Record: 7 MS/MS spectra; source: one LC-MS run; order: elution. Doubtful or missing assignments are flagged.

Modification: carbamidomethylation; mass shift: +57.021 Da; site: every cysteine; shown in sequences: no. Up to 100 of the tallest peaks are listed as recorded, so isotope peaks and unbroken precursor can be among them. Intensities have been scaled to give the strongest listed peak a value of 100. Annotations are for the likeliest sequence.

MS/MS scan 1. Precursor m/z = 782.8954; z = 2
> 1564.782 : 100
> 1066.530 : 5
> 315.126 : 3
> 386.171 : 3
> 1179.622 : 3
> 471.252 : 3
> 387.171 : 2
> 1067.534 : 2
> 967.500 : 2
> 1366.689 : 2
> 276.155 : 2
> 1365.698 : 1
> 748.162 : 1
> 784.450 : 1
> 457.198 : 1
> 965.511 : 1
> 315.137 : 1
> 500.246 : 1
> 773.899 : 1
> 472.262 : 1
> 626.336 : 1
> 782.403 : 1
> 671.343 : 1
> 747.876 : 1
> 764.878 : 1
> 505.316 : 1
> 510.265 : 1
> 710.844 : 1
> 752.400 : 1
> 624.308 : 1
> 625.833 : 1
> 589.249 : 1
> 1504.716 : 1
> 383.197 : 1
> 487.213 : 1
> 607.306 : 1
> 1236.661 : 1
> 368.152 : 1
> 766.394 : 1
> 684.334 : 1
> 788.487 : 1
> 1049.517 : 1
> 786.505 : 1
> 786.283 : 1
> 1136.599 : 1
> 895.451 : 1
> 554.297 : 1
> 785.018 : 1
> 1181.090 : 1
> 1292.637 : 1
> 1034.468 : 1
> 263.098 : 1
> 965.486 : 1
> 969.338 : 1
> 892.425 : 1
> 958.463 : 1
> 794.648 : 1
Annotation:
  276.16 y2 +EK
  510.27 y4 +YA
  607.31 y5 +P
  965.49 y8 +AMR
  1066.53 y9 +T
  1179.62 y10 +I
  625.83 y11 2+ +A
  1365.70 y12 +D
  315.13 b3 +AQD
  386.17 b4 +A
  671.34 b7 +ITA
  958.46 b9 +MR
  1049.52 y9-NH3
  368.15 b4-H2O
  773.90 precursor-H2O 2+
  1564.78 precursor
  626.34 y11 2+ iso1
  1067.53 y9 iso1
Leading candidate: AQDAITAMRPYAEK (90%)

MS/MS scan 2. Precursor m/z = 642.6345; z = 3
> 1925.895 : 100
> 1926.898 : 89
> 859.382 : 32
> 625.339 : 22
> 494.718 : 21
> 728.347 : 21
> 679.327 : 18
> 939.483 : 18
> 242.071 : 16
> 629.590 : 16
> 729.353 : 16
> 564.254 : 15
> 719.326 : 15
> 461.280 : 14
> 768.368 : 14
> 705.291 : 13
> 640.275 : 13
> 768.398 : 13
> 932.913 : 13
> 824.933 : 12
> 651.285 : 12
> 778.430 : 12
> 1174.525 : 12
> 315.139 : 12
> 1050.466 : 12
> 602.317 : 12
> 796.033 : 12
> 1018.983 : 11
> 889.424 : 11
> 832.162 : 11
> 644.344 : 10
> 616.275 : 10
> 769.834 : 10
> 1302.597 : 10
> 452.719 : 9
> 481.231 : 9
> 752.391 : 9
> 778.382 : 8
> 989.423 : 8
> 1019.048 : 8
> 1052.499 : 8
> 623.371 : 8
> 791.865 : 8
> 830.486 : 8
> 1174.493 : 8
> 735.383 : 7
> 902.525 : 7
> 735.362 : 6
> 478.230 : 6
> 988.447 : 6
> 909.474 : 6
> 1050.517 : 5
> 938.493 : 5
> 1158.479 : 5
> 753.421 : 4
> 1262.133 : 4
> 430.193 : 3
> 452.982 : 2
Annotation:
  461.28 y4
  752.39 y6 +QY
  728.35 b6
  859.38 b7 +M
  430.19 b7 2+
  988.45 b8 +E
  494.72 b8 2+
  1174.53 b9 +W
  735.36 y6-NH3
  1925.90 precursor
  729.35 b6 iso1
  1926.90 precursor iso1
Leading candidate: GRWDVNMEWQYEGKK (90%)

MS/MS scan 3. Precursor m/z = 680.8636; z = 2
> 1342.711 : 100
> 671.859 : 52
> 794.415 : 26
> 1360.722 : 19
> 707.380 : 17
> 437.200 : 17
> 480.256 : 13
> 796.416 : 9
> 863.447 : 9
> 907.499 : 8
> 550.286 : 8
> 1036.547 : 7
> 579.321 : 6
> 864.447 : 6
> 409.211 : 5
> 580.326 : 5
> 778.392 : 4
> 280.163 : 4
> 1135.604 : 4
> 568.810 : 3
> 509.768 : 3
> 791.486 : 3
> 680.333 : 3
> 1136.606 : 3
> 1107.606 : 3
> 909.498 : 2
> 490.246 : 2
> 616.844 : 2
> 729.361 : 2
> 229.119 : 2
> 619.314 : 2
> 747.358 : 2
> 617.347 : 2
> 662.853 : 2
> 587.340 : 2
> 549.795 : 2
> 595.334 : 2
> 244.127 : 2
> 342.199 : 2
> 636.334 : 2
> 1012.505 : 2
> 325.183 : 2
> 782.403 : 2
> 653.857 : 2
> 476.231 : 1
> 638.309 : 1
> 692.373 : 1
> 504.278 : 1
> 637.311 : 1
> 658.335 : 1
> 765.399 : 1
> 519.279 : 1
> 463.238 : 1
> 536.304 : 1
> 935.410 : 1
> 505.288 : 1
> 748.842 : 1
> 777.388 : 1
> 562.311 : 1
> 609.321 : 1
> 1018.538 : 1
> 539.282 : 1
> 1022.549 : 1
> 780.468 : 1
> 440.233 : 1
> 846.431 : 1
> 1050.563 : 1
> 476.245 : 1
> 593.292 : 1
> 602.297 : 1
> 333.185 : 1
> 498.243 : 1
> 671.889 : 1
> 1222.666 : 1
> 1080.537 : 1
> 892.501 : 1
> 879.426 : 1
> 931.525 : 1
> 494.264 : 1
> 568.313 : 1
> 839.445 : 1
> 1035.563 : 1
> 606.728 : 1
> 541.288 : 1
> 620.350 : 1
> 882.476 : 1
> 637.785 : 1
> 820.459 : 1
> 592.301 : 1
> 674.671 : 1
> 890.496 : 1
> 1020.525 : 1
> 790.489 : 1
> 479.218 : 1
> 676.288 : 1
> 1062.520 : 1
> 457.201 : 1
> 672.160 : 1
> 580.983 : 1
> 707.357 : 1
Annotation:
  333.19 y3 +SAR
  480.26 y4 +F
  579.32 y5 +V
  707.38 y6 +Q
  794.42 y7 +S
  907.50 y8 +L
  1036.55 y9 +E
  1135.60 y10 +V
  568.31 y10 2+
  616.84 y11 2+ +P
  325.18 b3 +QPV
  782.40 b7
  463.24 y4-NH3
  777.39 y7-NH3
  1018.54 y9-H2O
  509.77 y9-H2O 2+
  437.20 b4-NH3
  550.29 b5-NH3
  636.33 b6-H2O
  637.31 b6-NH3
  863.45 b8-H2O
  671.86 precursor-H2O 2+
  1360.72 precursor
  229.12 internal VE
  342.20 internal VEL
  580.33 y5 iso1
  617.35 y11 2+ iso1
  864.45 b8-H2O iso1
  1136.61 y10 iso1
Leading candidate: QPVELSQVFSAR (99%)

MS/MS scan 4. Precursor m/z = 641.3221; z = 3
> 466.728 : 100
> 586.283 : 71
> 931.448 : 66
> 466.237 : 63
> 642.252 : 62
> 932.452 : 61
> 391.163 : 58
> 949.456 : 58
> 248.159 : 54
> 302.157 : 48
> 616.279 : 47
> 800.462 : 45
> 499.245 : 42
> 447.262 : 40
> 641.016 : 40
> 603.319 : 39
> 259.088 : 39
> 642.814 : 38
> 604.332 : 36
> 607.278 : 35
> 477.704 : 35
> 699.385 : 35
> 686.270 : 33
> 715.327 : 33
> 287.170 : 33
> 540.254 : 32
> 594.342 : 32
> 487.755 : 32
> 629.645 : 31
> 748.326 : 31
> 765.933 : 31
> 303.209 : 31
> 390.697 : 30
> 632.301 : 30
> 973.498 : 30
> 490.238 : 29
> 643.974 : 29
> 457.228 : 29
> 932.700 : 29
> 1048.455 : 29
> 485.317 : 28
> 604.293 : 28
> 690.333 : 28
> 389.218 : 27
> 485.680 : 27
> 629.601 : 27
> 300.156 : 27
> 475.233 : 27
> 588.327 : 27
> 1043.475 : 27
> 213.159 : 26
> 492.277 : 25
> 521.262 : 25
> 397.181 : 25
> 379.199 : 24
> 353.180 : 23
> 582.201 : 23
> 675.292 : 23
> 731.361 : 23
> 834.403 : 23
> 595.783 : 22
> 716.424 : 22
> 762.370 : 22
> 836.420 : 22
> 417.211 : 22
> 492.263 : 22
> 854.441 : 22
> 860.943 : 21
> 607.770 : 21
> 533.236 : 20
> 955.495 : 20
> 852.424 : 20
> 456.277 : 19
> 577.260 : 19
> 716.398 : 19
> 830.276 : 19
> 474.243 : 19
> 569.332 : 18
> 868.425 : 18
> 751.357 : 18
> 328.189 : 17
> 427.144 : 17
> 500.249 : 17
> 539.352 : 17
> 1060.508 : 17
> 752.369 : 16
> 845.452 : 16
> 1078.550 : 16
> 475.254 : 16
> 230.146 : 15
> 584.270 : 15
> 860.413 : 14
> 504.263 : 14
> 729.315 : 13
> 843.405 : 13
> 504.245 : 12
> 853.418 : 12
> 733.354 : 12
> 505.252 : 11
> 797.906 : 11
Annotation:
  248.16 y2 +TK
  604.29 y6
  751.36 y7 +F
  852.42 y8 +T
  949.46 y9 +P
  475.23 y9 2+
  797.91 y14 2+
  213.16 b2 +LV
  328.19 b3 +D
  475.25 b4 +F
  603.32 b5 +Q
  716.40 b6 +I
  973.50 b8 +QE
  230.15 y2-H2O
  287.17 y3-H2O
  499.25 y5-H2O
  733.35 y7-H2O
  834.40 y8-H2O
  931.45 y9-H2O
  466.24 y9-H2O 2+
  466.73 y9-NH3 2+
  1060.51 y10-H2O
  586.28 b5-NH3
  699.39 b6-NH3
  955.50 b8-H2O
  447.26 a4
  389.22 internal FQI
  391.16 internal DFQ
  504.25 internal DFQI
  500.25 y5-H2O iso1
  932.45 y9-H2O iso1
Leading candidate: LVDFQIQEPTFSPDGTK (99%)

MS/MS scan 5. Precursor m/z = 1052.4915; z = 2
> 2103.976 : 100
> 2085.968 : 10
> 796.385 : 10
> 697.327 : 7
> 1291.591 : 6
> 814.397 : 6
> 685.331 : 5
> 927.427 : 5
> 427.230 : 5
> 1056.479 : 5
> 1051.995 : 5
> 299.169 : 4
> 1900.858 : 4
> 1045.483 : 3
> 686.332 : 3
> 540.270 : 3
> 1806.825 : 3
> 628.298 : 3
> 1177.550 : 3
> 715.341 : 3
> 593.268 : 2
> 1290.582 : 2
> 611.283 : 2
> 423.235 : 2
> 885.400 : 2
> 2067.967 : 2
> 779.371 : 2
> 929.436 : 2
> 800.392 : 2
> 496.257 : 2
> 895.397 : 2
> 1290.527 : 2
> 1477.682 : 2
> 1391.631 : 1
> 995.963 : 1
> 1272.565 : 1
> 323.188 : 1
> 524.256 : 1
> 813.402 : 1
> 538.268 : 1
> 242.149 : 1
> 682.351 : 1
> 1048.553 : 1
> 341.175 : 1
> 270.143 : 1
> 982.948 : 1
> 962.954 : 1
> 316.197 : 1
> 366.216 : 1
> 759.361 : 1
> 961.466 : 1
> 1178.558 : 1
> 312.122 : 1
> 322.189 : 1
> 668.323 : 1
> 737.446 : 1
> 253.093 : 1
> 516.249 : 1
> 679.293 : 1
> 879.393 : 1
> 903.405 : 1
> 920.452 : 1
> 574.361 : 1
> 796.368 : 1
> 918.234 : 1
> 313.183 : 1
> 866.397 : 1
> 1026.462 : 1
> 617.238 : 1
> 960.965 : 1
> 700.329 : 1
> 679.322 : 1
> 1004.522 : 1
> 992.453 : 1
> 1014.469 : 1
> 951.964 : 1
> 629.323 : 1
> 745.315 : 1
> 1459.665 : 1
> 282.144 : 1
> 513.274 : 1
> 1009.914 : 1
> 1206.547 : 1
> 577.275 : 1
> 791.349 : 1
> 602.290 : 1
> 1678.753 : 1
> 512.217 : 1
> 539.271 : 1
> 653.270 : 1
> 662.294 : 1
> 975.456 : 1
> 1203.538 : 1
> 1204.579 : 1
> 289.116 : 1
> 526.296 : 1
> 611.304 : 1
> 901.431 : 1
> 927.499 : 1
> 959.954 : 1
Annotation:
  322.19 y2 +FR
  423.24 y3 +T
  538.27 y4 +D
  685.33 y5 +F
  813.40 y6 +Q
  927.43 y8 +GG
  1056.48 y9 +E
  1203.54 y10 +F
  1290.58 y11 +S
  903.41 y16 2+
  959.95 y17 2+ +L
  299.17 b3 +NAL
  427.23 b4 +Q
  628.30 b6 +NS
  715.34 b7 +S
  814.40 b8 +V
  901.43 b9 +S
  1177.55 b11 +FE
  1291.59 b13 +GG
  796.37 y6-NH3
  593.27 y10-H2O 2+
  1272.57 y11-H2O
  1459.67 y13-NH3
  1900.86 y17-H2O
  282.14 b3-NH3
  524.26 b5-NH3
  611.28 b6-NH3
  697.33 b7-H2O
  796.39 b8-H2O
  2103.98 precursor
  289.12 internal NSS
  539.27 y4 iso1
  686.33 y5 iso1
  1178.56 b11 iso1
Leading candidate: NALQNSSVSFEGGQFDTFR (99%)

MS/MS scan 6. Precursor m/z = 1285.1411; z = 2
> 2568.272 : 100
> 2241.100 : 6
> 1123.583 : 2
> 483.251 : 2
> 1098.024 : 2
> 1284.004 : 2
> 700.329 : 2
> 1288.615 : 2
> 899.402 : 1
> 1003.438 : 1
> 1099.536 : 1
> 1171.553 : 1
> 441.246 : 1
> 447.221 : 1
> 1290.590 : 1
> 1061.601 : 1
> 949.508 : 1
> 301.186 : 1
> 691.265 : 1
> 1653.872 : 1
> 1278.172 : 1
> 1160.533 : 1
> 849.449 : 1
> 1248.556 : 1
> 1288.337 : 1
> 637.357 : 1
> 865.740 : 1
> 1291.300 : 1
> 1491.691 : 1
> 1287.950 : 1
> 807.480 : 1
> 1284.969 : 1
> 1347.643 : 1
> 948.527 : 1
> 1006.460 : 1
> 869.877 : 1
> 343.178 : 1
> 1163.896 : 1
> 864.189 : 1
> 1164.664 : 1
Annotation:
  700.33 y6
  1003.44 y9 +STD
  2241.10 y23
  483.25 b5
  1653.87 b18
  849.45 b9-NH3
  948.53 b10-NH3
  1061.60 b11-NH3
  301.19 a3
Leading candidate: QSIPGANVVVLGSTSGVSTDFDGSFK (60%); none of these (40%)

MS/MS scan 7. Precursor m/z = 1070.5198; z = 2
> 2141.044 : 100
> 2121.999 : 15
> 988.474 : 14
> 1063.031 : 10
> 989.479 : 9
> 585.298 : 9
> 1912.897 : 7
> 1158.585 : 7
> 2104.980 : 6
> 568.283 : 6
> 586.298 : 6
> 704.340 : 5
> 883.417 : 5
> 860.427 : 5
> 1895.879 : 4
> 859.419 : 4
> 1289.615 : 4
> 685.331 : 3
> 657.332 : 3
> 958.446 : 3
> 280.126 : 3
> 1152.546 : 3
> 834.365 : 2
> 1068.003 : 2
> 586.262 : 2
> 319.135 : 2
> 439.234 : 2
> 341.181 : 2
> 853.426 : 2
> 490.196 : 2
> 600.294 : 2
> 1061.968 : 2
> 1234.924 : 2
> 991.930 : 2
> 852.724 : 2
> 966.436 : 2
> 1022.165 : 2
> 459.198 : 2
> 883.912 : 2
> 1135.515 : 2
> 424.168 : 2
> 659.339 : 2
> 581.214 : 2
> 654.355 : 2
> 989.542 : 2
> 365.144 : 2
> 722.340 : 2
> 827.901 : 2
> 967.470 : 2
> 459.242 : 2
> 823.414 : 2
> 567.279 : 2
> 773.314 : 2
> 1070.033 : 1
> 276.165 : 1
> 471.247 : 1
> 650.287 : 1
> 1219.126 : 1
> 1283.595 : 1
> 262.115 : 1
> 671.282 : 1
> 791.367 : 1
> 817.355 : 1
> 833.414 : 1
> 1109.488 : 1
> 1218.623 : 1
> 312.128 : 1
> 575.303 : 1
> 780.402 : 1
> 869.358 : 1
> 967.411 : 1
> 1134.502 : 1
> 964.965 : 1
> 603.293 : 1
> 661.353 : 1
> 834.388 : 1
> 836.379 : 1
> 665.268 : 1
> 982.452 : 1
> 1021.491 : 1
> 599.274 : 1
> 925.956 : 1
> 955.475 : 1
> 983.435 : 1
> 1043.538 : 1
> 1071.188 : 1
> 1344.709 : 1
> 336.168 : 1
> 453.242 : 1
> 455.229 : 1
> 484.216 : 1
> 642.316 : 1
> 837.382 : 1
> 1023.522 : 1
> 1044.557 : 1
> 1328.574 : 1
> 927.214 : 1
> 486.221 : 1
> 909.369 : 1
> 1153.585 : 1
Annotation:
  276.17 y2 +TR
  439.23 y3 +Y
  657.33 y5 +AF
  859.42 y7 +TT
  988.47 y8 +E
  1158.59 y10 +GI
  1289.62 y11 +M
  883.42 y16 2+
  1912.90 y17 +F
  603.29 b6
  704.34 b7 +T
  982.45 b9 +FM
  1152.55 b11 +GI
  568.28 y4-H2O
  1895.88 y17-NH3
  586.26 b6-NH3
  834.39 b8-NH3
  1135.52 b11-NH3
  883.91 y16 2+ iso1
  989.48 y8 iso1
Leading candidate: INFGNGTFMGIETTAFYTR (99%)

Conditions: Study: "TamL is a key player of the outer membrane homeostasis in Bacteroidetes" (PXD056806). Sample source (organism): Flavobacterium johnsoniae. Conditions of this sample: medium: CYE medium. Proteins were proteolysed with trypsin. Tandem mass spectra were obtained on timsTOF Pro.